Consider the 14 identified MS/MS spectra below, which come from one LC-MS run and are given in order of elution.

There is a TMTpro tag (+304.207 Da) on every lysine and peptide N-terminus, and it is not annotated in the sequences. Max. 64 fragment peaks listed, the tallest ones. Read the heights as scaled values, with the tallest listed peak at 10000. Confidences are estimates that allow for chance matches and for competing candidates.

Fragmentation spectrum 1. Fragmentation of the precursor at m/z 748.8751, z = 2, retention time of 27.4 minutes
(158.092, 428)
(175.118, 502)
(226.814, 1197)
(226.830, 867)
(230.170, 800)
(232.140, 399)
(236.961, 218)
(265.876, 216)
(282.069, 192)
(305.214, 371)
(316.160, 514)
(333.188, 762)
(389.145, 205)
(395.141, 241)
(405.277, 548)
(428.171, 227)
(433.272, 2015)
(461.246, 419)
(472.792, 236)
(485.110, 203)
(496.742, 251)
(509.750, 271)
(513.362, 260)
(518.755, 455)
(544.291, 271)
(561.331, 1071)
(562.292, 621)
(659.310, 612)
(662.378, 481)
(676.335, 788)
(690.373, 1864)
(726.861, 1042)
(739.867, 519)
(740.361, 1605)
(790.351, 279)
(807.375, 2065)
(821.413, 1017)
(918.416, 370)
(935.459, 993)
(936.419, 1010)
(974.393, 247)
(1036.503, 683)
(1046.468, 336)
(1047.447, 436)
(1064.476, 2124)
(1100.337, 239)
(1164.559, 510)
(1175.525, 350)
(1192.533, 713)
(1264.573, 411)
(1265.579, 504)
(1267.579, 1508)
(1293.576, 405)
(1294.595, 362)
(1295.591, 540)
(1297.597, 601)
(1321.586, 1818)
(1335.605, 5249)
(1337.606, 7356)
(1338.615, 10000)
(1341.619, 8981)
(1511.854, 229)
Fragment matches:
y1+	175.118
y2+	232.140
y3+	333.188
y4+	461.246
y5+	562.292
y6+	676.335
y7+	807.375
y8+	936.419
y9+	1064.476
b1+	433.272
b2+	561.331
b3+	690.373
b4+	821.413
b5+	935.459
b6+	1036.503
b7+	1164.559
y1-NH3+	158.092
y3-NH3+	316.160
y6-NH3+	659.310
y7-NH3+	790.351
y9-H2O+	1046.468
y9-NH3+	1047.447
a1+	405.277
a3+	662.378
precursor-H2O++	739.867
precursor-NH3++	740.361
internal QEM	389.145
intact tag	305.214
Top candidate: QQEMNTQTGR
P(correct): 99%
Formula: C53[13C]7H102N18[15N]2O22S
Theoretical neutral mass: 1495.7374 Da
Residues the ladder does not order: none

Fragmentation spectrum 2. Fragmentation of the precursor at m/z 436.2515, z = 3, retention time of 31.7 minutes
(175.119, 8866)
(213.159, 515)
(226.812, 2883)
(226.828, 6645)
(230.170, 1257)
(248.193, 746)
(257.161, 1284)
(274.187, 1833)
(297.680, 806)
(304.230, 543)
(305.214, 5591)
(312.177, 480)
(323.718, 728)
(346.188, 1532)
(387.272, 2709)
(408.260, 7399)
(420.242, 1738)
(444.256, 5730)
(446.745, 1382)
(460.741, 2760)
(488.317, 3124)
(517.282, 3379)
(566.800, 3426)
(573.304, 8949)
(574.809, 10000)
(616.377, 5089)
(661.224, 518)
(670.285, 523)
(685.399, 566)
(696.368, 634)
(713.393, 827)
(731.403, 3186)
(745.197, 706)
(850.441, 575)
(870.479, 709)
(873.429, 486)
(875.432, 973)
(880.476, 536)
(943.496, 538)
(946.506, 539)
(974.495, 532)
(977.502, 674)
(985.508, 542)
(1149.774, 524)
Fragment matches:
y1+	175.119
y2+	274.187
y3+	387.272
y4+	488.317
y5+	616.377
y6+	731.403
y7++	444.256
b1+	420.242
b3++	346.188
b5++	460.741
b6++	517.282
y2-NH3+	257.161
y6-H2O+	713.393
y7-NH3+	870.479
internal LV	213.159
intact tag	305.214
Top candidate: DRDQTLVR
P(correct): 99%
Formula: C48[13C]7H96N16[15N]2O18
Theoretical neutral mass: 1305.7326 Da
Residues the ladder does not order: none

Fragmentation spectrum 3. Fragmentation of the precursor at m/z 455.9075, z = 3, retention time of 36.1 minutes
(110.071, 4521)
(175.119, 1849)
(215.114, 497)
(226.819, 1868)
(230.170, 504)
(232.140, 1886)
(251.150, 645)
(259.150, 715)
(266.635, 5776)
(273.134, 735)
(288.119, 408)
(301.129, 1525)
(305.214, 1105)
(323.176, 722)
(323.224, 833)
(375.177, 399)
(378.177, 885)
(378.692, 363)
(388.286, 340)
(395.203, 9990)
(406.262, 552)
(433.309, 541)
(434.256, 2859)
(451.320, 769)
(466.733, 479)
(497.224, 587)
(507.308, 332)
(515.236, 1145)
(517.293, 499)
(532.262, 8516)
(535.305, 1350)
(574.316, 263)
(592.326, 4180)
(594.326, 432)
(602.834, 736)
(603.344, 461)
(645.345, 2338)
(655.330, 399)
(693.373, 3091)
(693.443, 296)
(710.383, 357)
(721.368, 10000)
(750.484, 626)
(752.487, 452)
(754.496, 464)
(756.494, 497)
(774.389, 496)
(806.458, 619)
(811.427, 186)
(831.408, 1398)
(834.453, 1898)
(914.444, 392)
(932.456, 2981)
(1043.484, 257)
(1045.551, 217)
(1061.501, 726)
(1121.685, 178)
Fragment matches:
y1+	175.119
y2+	232.140
y3+	395.203
y4+	532.262
y4++	266.635
y5+	645.345
y5++	323.176
y6+	774.389
y7+	831.408
y8+	932.456
y8++	466.733
b1+	434.256
b2+	535.305
b3+	592.326
b4+	721.368
b5+	834.453
y2-NH3+	215.114
y3-NH3+	378.177
y4-NH3+	515.236
y6-H2O++	378.692
y8-H2O+	914.444
b2-H2O+	517.293
b3-H2O+	574.316
a1+	406.262
a2+	507.308
a4+	693.373
a5+	806.458
internal IH	251.150
internal HY-CO	273.134
internal TGE	288.119
internal HY	301.129
Imm-H	110.071
intact tag	305.214
Top candidate: ETGEIHYGR
P(correct): 99%
Formula: C53[13C]7H93N15[15N]2O19
Theoretical neutral mass: 1364.7009 Da
Residues the ladder does not order: none

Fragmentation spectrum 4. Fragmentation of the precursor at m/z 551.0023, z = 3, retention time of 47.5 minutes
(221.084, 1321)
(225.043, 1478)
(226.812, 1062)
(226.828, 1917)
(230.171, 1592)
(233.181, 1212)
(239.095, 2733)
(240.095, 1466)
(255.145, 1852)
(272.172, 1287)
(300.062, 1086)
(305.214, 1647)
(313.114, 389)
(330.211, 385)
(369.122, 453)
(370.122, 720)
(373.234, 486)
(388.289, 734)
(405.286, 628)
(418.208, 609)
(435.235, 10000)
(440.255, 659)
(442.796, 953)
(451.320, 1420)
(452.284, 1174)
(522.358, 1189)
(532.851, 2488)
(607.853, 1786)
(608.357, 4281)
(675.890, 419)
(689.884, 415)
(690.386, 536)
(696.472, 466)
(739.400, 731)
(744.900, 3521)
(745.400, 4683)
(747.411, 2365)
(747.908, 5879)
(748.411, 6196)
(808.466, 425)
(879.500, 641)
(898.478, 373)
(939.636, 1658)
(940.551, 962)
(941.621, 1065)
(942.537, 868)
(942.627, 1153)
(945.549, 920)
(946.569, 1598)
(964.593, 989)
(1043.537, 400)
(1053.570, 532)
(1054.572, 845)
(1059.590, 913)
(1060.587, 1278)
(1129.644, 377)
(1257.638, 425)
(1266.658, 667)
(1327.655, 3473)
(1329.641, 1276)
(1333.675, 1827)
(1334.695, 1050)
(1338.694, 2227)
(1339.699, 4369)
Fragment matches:
y1+	451.320
y2+	522.358
y3++	330.211
b4+	808.466
b5+	879.500
b5++	440.255
b7+	1129.644
intact tag	305.214
Top candidate: RFAEAIHAK
P(correct): 90%
Formula: C63[13C]14H125N17[15N]4O18
Theoretical neutral mass: 1649.9863 Da
Residues the ladder does not order: R1-E4

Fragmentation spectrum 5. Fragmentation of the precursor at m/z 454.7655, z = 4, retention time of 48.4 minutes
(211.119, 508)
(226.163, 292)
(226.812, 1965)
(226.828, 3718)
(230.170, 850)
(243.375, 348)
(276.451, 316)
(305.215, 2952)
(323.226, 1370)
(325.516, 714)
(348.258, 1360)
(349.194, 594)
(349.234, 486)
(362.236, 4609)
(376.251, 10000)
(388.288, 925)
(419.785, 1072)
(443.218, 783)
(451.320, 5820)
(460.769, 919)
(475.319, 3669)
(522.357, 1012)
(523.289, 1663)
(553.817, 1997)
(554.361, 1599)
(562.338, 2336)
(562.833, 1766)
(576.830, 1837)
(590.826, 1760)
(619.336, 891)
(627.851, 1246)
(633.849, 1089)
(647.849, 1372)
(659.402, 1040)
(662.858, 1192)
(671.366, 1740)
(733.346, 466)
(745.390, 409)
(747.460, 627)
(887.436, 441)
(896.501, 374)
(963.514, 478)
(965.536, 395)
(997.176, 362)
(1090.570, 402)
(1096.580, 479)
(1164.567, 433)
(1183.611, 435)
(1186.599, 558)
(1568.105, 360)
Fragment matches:
y1+	451.320
y1++	226.163
y2+	522.357
y8++	627.851
y9++	671.366
b1+	376.251
b2+	475.319
b6++	460.769
b8++	590.826
b9++	647.849
y7-NH3++	553.817
y8-NH3++	619.336
y9-NH3++	662.858
a1+	348.258
intact tag	305.215
Top candidate: AVSMARPYNAK
P(correct): 99%
Formula: C68[13C]14H136N18[15N]4O21S
Theoretical neutral mass: 1815.0322 Da
Residues the ladder does not order: M4-R6, P7-Y8

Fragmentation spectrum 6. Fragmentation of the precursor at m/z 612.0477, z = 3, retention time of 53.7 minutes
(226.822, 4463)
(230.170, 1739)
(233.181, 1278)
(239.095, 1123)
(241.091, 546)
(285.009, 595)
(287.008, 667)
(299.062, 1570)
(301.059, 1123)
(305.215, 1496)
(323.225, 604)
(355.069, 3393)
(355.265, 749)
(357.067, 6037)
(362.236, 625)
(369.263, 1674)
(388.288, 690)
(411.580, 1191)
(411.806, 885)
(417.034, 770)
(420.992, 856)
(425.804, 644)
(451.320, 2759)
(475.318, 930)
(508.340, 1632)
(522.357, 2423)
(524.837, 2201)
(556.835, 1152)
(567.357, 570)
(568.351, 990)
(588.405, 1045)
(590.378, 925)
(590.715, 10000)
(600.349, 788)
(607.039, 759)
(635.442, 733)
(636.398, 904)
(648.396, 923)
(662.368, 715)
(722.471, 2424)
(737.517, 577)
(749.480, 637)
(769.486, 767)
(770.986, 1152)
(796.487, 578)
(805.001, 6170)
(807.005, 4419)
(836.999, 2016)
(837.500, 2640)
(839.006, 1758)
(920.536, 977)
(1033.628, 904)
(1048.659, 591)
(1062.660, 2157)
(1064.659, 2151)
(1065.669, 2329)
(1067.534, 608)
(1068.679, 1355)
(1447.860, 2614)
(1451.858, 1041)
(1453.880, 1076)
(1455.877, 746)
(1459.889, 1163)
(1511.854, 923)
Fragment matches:
y1+	451.320
y2+	522.357
y3+	635.442
y4+	722.471
y5+	837.500
b1+	737.517
b1++	369.263
b2++	425.804
b4++	556.835
b5++	600.349
y6-CH4SO+	920.536
y7-CH4SO+	1033.628
b4-CH4SO+	1048.659
precursor-CH4SO+++	590.715
intact tag	305.215
Top candidate: KLM[Oxidation]DSIAK
P(correct): 99%
Formula: C63[13C]21H147N13[15N]6O22S
Theoretical neutral mass: 1833.1215 Da
Residues the ladder does not order: none

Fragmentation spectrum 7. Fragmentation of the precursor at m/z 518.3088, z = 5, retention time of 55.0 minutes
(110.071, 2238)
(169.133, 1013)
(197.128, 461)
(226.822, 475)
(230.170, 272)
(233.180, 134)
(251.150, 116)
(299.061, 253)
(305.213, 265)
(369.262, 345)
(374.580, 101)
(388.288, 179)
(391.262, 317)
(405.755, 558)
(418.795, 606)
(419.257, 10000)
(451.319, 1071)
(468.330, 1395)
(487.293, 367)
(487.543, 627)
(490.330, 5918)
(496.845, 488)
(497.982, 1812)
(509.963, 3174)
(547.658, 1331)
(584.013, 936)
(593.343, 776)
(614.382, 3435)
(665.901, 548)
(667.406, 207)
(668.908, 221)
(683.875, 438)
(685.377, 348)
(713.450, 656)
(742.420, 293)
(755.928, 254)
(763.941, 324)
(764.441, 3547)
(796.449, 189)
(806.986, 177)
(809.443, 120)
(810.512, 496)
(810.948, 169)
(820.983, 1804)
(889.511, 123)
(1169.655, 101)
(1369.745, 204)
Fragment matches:
y1+	451.319
y2+	614.382
y3+	713.450
y4++	405.755
b1++	369.262
b4+++	374.580
b7++	764.441
b7+++	509.963
b8++	820.983
b8+++	547.658
b9++	889.511
b9+++	593.343
b7-NH3++	755.928
internal PV-CO	169.133
internal PV	197.128
internal LH	251.150
Imm-H	110.071
intact tag	305.213
Top candidate: KLRDQYDLHPVYK
P(correct): 99%
Formula: C101[13C]21H194N24[15N]6O30
Theoretical neutral mass: 2586.5104 Da
Residues the ladder does not order: L2-D4, Q5-D7

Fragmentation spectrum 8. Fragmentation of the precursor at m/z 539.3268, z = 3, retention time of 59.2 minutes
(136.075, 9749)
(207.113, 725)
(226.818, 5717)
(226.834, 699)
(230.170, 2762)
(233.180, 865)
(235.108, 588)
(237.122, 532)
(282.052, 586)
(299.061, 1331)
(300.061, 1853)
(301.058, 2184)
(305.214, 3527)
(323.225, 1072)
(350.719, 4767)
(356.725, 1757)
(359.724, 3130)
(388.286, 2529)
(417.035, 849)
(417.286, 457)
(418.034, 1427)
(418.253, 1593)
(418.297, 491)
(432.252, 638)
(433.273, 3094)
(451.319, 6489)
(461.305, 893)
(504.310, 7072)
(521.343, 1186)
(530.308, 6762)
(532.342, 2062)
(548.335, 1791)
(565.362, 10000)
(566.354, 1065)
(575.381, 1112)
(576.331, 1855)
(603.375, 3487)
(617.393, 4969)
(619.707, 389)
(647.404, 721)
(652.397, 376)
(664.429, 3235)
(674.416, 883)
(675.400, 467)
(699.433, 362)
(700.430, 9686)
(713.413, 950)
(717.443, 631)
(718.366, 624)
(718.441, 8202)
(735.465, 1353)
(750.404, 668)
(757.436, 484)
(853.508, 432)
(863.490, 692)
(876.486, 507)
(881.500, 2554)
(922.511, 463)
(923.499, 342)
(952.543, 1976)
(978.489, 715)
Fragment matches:
y1+	451.319
y2+	565.362
y3+	664.429
y4+	735.465
b1+	433.273
b2+	504.310
b3+	617.393
b4+	718.441
b5+	881.500
b6+	952.543
y2-NH3+	548.335
y3-NH3+	647.404
y4-NH3++	359.724
b4-H2O+	700.430
b5-H2O+	863.490
a5+	853.508
internal YA-CO	207.113
internal YA	235.108
Imm-Y	136.075
intact tag	305.214
Top candidate: QALTYAVNK
P(correct): 99%
Formula: C61[13C]14H124N14[15N]4O20
Theoretical neutral mass: 1614.9590 Da
Residues the ladder does not order: none

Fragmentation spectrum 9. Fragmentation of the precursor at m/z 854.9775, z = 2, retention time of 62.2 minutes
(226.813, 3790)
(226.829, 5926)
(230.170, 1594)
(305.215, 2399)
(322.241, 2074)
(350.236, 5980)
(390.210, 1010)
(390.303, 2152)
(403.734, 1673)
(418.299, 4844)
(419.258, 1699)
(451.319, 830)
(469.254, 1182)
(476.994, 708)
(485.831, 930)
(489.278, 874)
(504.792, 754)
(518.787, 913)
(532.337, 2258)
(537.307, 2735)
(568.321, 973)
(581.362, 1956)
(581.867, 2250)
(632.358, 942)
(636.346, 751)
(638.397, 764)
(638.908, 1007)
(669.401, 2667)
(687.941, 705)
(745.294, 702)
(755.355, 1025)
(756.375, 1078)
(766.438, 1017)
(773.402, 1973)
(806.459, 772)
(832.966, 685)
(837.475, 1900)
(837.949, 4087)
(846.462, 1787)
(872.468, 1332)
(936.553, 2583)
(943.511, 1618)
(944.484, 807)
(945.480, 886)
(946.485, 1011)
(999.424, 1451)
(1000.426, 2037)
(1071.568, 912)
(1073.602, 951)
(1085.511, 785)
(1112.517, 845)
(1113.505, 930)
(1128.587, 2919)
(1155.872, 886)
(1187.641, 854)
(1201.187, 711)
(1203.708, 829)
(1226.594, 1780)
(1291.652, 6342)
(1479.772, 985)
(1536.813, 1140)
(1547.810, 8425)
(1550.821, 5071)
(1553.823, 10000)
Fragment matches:
y3+	390.210
y4+	489.278
y5+	636.346
y6+	773.402
y7+	872.468
y8+	943.511
y9+	1071.568
y10+	1128.587
y11+	1291.652
b1+	418.299
b2+	581.362
b4+	766.438
b5+	837.475
b6+	936.553
b7+	1073.602
b7++	537.307
y6-NH3+	756.375
a1+	390.303
precursor-NH3++	846.462
intact tag	305.215
Top candidate: IYGQAVHFVNTR
P(correct): 99%
Formula: C72[13C]7H122N20[15N]2O20
Theoretical neutral mass: 1707.9381 Da
Residues the ladder does not order: N10-R12

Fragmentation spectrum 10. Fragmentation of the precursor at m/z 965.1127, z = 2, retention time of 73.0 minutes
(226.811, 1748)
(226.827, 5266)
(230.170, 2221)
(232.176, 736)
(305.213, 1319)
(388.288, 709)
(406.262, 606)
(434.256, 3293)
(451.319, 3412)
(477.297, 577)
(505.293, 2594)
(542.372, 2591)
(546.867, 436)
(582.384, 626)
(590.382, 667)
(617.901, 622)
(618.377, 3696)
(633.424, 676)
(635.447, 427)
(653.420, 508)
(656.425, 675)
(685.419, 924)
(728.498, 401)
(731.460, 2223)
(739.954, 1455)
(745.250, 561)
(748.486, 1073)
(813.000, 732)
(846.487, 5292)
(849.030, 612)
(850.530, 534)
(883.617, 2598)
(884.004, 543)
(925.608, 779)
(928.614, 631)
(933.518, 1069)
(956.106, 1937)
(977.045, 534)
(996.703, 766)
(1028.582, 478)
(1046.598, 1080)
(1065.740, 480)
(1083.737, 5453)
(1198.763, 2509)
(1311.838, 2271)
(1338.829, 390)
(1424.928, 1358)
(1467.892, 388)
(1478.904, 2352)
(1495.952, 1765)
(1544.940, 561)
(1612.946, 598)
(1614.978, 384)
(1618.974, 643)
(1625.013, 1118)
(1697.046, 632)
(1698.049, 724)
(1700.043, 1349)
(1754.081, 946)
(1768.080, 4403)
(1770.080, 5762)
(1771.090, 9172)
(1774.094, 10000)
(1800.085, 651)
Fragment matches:
y1+	451.319
y2+	883.617
y3+	996.703
y4+	1083.737
y4++	542.372
y5+	1198.763
y6+	1311.838
y6++	656.425
y7+	1424.928
y8+	1495.952
y8++	748.486
b1+	434.256
b2+	505.293
b3+	618.377
b4+	731.460
b5+	846.487
b6+	933.518
b7+	1046.598
b8+	1478.904
b8++	739.954
b7-H2O+	1028.582
a1+	406.262
a2+	477.297
a3+	590.382
precursor-H2O++	956.106
internal SLK	633.424
intact tag	305.213
Top candidate: EALLDSLKK
P(correct): 99%
Formula: C69[13C]21H156N14[15N]6O24
Theoretical neutral mass: 1928.2128 Da
Residues the ladder does not order: none

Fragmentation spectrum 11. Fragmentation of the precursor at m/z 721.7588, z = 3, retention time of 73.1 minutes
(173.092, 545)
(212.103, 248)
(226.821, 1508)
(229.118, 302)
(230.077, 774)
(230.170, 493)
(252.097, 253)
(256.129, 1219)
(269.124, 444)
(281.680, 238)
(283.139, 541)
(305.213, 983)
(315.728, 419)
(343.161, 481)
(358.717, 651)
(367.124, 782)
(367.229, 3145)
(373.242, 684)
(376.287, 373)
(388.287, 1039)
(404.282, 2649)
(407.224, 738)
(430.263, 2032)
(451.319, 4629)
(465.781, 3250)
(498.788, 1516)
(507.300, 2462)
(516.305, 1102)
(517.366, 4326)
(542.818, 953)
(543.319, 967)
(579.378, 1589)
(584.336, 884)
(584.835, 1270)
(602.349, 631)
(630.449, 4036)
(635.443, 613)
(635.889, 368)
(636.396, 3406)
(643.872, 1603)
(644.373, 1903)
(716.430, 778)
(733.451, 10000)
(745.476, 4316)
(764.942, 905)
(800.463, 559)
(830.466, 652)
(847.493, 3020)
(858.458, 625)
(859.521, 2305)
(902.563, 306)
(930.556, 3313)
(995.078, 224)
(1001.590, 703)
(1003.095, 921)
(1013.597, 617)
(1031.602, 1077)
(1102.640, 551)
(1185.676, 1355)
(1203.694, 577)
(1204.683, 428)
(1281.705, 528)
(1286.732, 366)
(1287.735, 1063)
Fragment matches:
y1+	451.319
y2+	579.378
y3+	636.396
y4+	733.451
y4++	367.229
y5+	847.493
b1+	404.282
b2+	517.366
b3+	630.449
b4+	745.476
b5+	859.521
b6+	930.556
b7+	1031.602
b8+	1102.640
b9+	1203.694
y2-NH3++	281.680
y4-NH3+	716.430
y4-NH3++	358.717
y5-NH3+	830.466
y10-H2O+	1286.732
y10-H2O++	643.872
b7-H2O+	1013.597
b9-H2O+	1185.676
a1+	376.287
a6+	902.563
internal AT	173.092
internal NP	212.103
internal LD	229.118
internal DN	230.077
internal NPG	269.124
internal PGQ	283.139
internal LDN	343.161
intact tag	305.213
y10-H2O++ 13C	644.373
Top candidate: VLLDNATATINPGQK
P(correct): 99%
Formula: C83[13C]14H165N21[15N]4O29
Theoretical neutral mass: 2162.2556 Da
Residues the ladder does not order: none

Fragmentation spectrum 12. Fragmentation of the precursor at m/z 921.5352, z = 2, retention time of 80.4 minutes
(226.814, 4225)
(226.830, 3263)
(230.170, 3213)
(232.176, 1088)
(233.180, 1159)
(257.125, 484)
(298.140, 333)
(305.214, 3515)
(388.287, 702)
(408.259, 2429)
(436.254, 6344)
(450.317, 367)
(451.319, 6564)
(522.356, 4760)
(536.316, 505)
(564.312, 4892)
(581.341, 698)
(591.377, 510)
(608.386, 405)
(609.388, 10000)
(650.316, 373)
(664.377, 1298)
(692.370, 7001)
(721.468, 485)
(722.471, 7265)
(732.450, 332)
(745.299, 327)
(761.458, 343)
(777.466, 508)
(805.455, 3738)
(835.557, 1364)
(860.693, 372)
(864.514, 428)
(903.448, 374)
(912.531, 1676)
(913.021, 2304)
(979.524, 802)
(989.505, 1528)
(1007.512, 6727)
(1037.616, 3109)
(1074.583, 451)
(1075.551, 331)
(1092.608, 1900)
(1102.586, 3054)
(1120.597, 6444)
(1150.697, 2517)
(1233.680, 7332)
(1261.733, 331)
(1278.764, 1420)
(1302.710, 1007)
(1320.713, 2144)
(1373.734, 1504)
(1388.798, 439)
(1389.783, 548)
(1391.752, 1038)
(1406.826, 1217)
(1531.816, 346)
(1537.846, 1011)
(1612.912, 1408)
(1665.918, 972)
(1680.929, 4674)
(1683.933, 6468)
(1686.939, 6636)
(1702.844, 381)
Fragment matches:
y1+	451.319
y2+	522.356
y3+	609.388
y4+	722.471
y5+	835.557
y7+	1037.616
y8+	1150.697
y9+	1278.764
y10+	1406.826
b1+	436.254
b2+	564.312
b3+	692.370
b4+	805.455
b6+	1007.512
b7+	1120.597
b8+	1233.680
b9+	1320.713
b10+	1391.752
y3-H2O+	591.377
y9-NH3+	1261.733
y10-H2O+	1388.798
y10-NH3+	1389.783
b5-NH3+	903.448
b6-H2O+	989.505
b7-H2O+	1102.586
b9-H2O+	1302.710
b10-H2O+	1373.734
a1+	408.259
a2+	536.316
a3+	664.377
a6+	979.524
a7+	1092.608
precursor-H2O++	912.531
precursor-NH3++	913.021
internal QQ	257.125
intact tag	305.214
Top candidate: MQQLDSIISAK
P(correct): 99%
Formula: C68[13C]14H142N16[15N]4O24S
Theoretical neutral mass: 1841.0578 Da
Residues the ladder does not order: D5-S6

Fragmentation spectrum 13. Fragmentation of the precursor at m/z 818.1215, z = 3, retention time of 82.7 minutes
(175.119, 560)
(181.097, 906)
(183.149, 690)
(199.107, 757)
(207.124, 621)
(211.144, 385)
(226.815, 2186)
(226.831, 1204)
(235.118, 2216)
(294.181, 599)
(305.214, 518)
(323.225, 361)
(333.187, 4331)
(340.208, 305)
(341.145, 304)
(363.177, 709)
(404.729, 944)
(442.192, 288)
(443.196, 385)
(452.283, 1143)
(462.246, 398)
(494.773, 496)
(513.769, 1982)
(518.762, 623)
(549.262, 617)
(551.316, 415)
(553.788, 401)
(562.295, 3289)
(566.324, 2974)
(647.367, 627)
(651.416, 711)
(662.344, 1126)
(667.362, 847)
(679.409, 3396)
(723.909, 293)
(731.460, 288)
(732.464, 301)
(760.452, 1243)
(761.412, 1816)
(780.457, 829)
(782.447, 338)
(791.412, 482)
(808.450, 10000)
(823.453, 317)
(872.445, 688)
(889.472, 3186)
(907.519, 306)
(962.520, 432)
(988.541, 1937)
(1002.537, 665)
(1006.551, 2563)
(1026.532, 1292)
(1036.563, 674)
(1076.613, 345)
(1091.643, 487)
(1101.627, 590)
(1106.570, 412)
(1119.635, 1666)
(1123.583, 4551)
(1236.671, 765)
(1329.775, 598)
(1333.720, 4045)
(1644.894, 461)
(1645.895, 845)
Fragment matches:
y1+	175.119
y3+	333.187
y5+	549.262
y6+	662.344
y7+	761.412
y8+	889.472
y9+	1026.532
y9++	513.769
y10+	1123.583
y10++	562.295
y11+	1236.671
y12+	1333.720
y12++	667.362
y13++	723.909
y15+	1644.894
b1+	452.283
b2+	566.324
b3+	679.409
b4+	808.450
b6+	1006.551
b7+	1119.635
b9+	1329.775
b11++	782.447
y8-NH3+	872.445
y10-NH3++	553.788
b6-H2O+	988.541
b7-H2O+	1101.627
a3+	651.416
a4+	780.457
a7+	1091.643
internal PT-H2O	181.097
internal LP-CO	183.149
internal PT	199.107
internal PH-CO	207.124
internal LP	211.144
internal PH	235.118
internal PHQ	363.177
internal PHQV	462.246
intact tag	305.214
y15+ 13C	1645.895
Top candidate: FNLEPTLPLPHQVITDGTR
P(correct): 99%
Formula: C105[13C]7H179N27[15N]2O32
Theoretical neutral mass: 2451.3446 Da
Residues the ladder does not order: P5-T6, T15-D16, G17-T18

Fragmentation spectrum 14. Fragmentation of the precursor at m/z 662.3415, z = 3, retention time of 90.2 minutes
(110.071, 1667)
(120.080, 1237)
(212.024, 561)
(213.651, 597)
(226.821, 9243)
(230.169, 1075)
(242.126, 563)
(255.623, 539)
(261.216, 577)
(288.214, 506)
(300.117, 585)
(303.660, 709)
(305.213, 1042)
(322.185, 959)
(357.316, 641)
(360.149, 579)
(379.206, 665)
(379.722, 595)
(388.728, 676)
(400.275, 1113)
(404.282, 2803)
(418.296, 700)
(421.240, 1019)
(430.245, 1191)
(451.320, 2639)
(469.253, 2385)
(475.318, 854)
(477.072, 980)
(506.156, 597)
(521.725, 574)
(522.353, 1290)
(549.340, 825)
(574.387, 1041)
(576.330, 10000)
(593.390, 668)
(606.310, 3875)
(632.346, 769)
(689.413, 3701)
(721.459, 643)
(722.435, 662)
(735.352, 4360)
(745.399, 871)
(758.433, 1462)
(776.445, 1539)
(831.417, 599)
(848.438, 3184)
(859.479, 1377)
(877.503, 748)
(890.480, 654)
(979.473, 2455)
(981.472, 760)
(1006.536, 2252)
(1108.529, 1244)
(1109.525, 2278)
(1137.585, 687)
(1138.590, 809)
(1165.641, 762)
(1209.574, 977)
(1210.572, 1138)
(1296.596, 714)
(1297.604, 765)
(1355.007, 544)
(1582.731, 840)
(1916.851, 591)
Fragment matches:
y2+	322.185
y3+	469.253
y4+	606.310
y4++	303.660
y5+	735.352
y6+	848.438
y7+	979.473
y8+	1108.529
y9+	1209.574
y10+	1296.596
b1+	404.282
b3+	576.330
b4+	689.413
b5+	776.445
b6+	877.503
b7+	1006.536
b8+	1137.585
y6-NH3+	831.417
b5-H2O+	758.433
b6-H2O+	859.479
Imm-H	110.071
Imm-F	120.080
intact tag	305.213
b8+ 13C	1138.590
y9+ 13C	1210.572
y10+ 13C	1297.604
Top candidate: VGDLSTEMIEHFFR
P(correct): 99%
Formula: C83[13C]7H138N20[15N]2O26S
Theoretical neutral mass: 1984.0049 Da
Residues the ladder does not order: G2-D3, F13-R14

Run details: The sample was digested using trypsin. Instrument for these spectra: Orbitrap Fusion Lumos.